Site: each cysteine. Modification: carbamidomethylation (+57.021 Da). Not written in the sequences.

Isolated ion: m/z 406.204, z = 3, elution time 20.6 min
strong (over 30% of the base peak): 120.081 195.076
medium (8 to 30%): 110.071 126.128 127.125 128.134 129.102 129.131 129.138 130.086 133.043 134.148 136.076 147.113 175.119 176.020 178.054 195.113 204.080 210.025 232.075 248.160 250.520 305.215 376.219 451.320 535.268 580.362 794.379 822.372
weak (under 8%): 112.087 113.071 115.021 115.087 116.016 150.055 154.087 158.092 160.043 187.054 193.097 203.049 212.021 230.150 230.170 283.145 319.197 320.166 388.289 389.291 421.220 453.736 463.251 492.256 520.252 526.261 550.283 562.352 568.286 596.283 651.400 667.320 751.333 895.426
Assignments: 147.113 is y1 +K; 248.160 is y2 +T; 319.197 is y3 +A; 376.219 is y4 +G; 463.251 is y5 +S; 550.283 is y6 +S; 453.736 is y9 2+ +REA; 535.268 is y10 2+ +Y; 596.283 is b4; 667.320 is b5 +A; 129.102 is y1-H2O; 130.086 is y1-NH3; 230.150 is y2-H2O; 526.261 is y10-H2O 2+; 283.145 is a2; 568.286 is a4; 520.252 is internal YREA; 112.087 is immonium R-NH3; 120.081 is immonium F; 136.076 is immonium Y
First choice: FYREASSGATK
Posterior probability: 0.99
Molecular formula: C53H81N15O18; Theoretical neutral mass: 1215.5884 Da; Explained intensity: 35%; Bond coverage: 9 of 10; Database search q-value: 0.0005; Species: Mus musculus; Measured neutral mass: 1215.590 Da

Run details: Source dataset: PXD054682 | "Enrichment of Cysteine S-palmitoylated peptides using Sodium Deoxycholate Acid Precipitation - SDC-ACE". Species in the dataset: Acyrthosiphon pisum and Mus musculus. Experimental condition: material: tissue membrane protein fraction (pooled TMT mix of six tissues); tmt channels: kidney, heart, brain, liver, brown adipose tissue, white adipose tissue (2 replicates each), tissue mixture; extract: SDC-ACE enriched de-palmitoylated peptides; method: TMTpro labelling, high pH RP fractionation, Orbitrap Exploris 480, HCD; fraction: high pH fraction 03. Digestion of the proteins employed trypsin. Ion dissociation was performed by HCD.